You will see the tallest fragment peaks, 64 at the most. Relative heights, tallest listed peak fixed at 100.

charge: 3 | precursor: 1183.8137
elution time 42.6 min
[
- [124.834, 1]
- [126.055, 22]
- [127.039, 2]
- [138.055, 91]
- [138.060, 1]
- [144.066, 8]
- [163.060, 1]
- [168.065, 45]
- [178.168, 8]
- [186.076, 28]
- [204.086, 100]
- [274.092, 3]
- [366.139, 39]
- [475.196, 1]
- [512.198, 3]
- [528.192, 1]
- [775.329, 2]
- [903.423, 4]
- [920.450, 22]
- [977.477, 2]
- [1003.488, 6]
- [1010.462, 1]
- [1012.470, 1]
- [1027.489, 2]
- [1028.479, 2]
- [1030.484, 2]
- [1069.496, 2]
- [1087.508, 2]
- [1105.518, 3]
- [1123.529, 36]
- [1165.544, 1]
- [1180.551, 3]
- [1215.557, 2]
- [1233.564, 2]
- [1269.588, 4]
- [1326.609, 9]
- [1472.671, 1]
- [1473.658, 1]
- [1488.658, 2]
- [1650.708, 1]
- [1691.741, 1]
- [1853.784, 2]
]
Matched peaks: none made
Match: not identified

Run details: The proteins were cleaved with trypsin. Acquisition details: instrument Orbitrap Fusion Lumos, fragmentation HCD.